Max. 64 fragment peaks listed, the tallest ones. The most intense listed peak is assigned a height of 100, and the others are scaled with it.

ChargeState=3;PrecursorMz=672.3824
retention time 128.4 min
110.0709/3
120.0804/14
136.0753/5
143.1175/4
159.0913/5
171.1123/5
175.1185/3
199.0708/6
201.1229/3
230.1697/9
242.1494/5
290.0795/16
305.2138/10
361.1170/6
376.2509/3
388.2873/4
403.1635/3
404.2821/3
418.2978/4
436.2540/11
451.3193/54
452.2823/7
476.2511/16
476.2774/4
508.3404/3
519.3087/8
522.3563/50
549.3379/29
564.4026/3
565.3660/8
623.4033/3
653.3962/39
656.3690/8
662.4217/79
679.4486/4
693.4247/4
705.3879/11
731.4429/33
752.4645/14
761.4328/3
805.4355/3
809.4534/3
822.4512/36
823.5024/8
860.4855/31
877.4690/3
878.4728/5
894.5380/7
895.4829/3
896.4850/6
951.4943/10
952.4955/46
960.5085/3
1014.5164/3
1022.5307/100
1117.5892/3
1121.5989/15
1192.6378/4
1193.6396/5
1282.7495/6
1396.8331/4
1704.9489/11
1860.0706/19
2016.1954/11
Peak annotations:
- 1022.53: b6
- 662.42: b3
- 451.32: y1
- 522.36: y2
- 653.40: y3
- 822.45: b4
- 549.34: b2
- 290.08: internal C(cam)E
- 1121.60: b7
- 752.46: y4
- 436.25: b1
- 305.21: cleaved tag
- 951.49: b5
- 823.50: y5
- 894.54: y6
- 361.12: internal C(cam)EA
- 1193.64: b8 isotope
- 171.11: internal AV
- 242.15: internal AVA
- 143.12: internal AV-CO
- 1192.64: b8
- 403.16: internal LC(cam)E
Peptide candidates:
  (tmtpro)-MLLC(cam)EAVAAVMAK(tmtpro) (confidence 99%)
Molecular formula: C76[13C]14H157N17[15N]4O23S3; Mass error: -1.0 ppm; Bonds covered: 12 of 12; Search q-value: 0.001; Species: Mus musculus

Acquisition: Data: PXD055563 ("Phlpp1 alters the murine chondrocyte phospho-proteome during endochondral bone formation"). In terms of species, the sample is from Mus musculus. Cleaved with trypsin. Data acquired on Orbitrap Fusion Lumos.